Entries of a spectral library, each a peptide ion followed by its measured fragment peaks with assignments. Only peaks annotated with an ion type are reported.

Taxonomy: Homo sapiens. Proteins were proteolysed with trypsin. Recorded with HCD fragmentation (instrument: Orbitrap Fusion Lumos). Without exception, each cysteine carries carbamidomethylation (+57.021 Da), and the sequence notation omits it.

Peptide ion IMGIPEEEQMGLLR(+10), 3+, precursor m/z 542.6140
185.127 <16.8> (y1)
199.107 <13.2> (PE-CO internal)
217.137 <26.7> (a2)
227.102 <22.0> (PE internal)
241.082 <7.2> (EE-H2O internal)
245.132 <19.1> (b2)
259.092 <5.6> (EE internal)
298.211 <18.4> (y2)
302.153 <55.6> (b3)
340.189 <7.4> (IPE internal)
356.146 <24.4> (PEE internal)
387.243 <27.4> (a4)
411.295 <9.3> (y3)
415.238 <22.6> (b4)
468.317 <100.0> (y4)
485.189 <17.7> (PEEE internal)
512.287 <10.6> (b5)
597.297 <8.0> (y10-H2O^2+)
599.359 <79.7> (y5)
606.303 <41.2> (y10^2+)
613.247 <18.2> (PEEEQ internal)
710.388 <14.4> (y6-NH3)
727.418 <40.6> (y6)
856.461 <20.8> (y7)
985.501 <22.5> (y8)
1114.546 <10.7> (y9)
1211.597 <9.2> (y10)
Confidence in the match: firm

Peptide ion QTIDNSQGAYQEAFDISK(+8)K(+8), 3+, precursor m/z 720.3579
136.075 <100.0> (Y immonium)
137.116 <25.0> (y1-H2O)
155.127 <14.7> (y1)
201.123 <13.4> (IS internal)
212.103 <22.5> (b2-H2O)
224.148 <13.2> (SK(+8) internal)
230.113 <20.9> (b2)
292.130 <25.4> (YQ internal)
378.269 <28.9> (y3)
491.354 <30.8> (y4)
532.289 <18.7> (y9-H2O^2+)
606.379 <21.0> (y5)
622.830 <13.7> (y10^2+)
641.296 <18.9> (b6-H2O)
642.279 <16.8> (b6-NH3)
686.861 <26.1> (y12^2+)
714.359 <29.3> (parent-H2O^3+)
742.372 <17.4> (y13-NH3^2+)
753.450 <49.5> (y6)
794.410 <27.6> (y14^2+)
824.487 <65.3> (y7)
826.373 <27.2> (b8-H2O)
851.424 <28.2> (y15^2+)
897.406 <71.9> (b9-H2O)
900.433 <27.3> (y16-NH3^2+)
908.941 <32.8> (y16^2+)
953.529 <90.9> (y8)
965.491 <13.7> (y17^2+)
1060.469 <19.9> (b10-H2O)
1064.561 <41.4> (y9-NH3)
1081.585 <46.8> (y9)
1244.652 <58.3> (y10)
1315.689 <15.2> (y11)
1372.710 <43.5> (y12)
Confidence in the match: firm

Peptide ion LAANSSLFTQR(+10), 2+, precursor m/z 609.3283
120.080 <35.0> (F immonium)
157.133 <51.1> (a2)
185.127 <100.0> (b2)
397.208 <42.3> (y3-NH3)
561.299 <46.0> (y4)
600.817 <29.6> (parent-NH3^2+)
674.385 <33.5> (y5)
761.419 <53.0> (y6)
804.429 <67.9> (b8)
848.449 <57.0> (y7)
962.492 <65.6> (y8)
1033.529 <86.5> (b10)
1104.568 <23.8> (y10)
Confidence in the match: firm